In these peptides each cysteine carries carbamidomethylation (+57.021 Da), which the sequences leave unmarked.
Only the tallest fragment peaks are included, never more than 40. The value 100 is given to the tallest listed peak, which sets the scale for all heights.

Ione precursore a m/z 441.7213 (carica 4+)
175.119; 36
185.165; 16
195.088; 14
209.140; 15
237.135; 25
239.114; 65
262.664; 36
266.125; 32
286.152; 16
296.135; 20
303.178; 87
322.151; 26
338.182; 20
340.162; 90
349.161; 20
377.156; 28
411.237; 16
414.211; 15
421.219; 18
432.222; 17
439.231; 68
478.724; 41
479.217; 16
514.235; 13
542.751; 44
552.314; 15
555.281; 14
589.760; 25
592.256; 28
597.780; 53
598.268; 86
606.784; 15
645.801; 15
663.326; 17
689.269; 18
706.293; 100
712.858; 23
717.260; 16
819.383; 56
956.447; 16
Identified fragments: 175.12 is y1+ +R; 303.18 is y2+ +Q; 432.22 is y3+ +E; 592.26 is y4+ +C; 706.29 is y5+ +N; 819.38 is y6+ +I; 956.45 is y7+ +H; 478.72 is y7++; 514.24 is y8++ +A; 542.75 is y9++ +G; 606.78 is y10++ +Q; 663.33 is y11++ +I; 712.86 is y12++ +V; 340.16 is b3+ +TTH; 439.23 is b4+ +V; 552.31 is b5+ +I; 286.15 is y2-NH3+; 414.21 is y3-H2O+; 689.27 is y5-NH3+; 597.78 is y10-H2O++; 598.27 is y10-NH3++; 322.15 is b3-H2O+; 421.22 is b4-H2O+; 411.24 is a4+; 209.14 is internal HV-CO; 237.14 is internal HV; 239.11 is internal TH; 266.13 is internal GAH; 338.18 is internal THV
Leading candidate: TTHVIQGAHINCEQR
Assignment confidence: very strong
Mods: only the fixed ones
Molecular formula: C72H118N26O24S
Calculated monoisotopic mass: 1762.8533 Da
Precursor mass error: +1.6 ppm
Intensity explained: 83%
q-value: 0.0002
Protein's organism: Ramazzottius varieornatus
Observed mass: 1762.856 Da

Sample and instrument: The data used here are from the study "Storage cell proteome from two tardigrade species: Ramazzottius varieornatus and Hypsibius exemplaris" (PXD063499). Species in the dataset: Ramazzottius varieornatus and Hypsibius exemplaris. Sample conditions: material: storage cells; treatment: starved 48 h. For digestion, trypsin was used. For these measurements the instrument was Orbitrap Exploris 480 and fragmentation was done by HCD.